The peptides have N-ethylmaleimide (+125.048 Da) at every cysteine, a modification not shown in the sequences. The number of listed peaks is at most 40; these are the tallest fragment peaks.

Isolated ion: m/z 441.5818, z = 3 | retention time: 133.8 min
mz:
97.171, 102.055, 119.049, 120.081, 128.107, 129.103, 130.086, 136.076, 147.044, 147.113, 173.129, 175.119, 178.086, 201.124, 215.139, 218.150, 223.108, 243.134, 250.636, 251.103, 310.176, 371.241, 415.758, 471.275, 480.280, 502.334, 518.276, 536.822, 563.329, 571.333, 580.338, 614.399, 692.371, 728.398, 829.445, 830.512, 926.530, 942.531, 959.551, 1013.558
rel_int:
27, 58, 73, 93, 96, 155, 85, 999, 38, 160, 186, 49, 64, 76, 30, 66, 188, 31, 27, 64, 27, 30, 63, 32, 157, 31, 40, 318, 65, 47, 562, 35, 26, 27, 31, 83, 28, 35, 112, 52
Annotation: 147.113 (y1), 218.150 (y2), 830.512 (y7), 415.758 (y7 2+), 959.551 (y8), 480.280 (y8 2+), 536.822 (y9 2+), 580.338 (y10 2+), 251.103 (b2), 129.103 (y1-H2O), 130.086 (y1-NH3), 201.124 (y2-NH3), 942.531 (y8-NH3), 471.275 (y8-H2O 2+), 571.333 (y10-H2O 2+), 223.108 (a2), 215.139 (int TL), 243.134 (int IE), 371.241 (int TLR), 102.055 (imm(E)), 136.076 (imm(Y))
Interpretation: YSIETLRELAK
Conf.: very high
PTMs: none
Elemental formula: C59H99N15O19
Mass error: -0.4 ppm
Explained intensity: 77%
Bond coverage: 6 of 10
From protein: Eukaryotic translation initiation factor 4G2, isoform A (eIF4G2, Q9VCH1)
Protein positions: 1121-1131
Precursor neutral mass: 1321.724 Da
Residues whose order the peaks leave open: T5-L9

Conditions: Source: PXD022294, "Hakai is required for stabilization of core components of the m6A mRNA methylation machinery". Sampled organism(s): Drosophila melanogaster. Sample details: strain: S2R+; material: cells; genotype: control knockdown (lacZ dsRNA). Proteolysis was carried out with trypsin. Which instrument and fragmentation? Q Exactive Plus and HCD.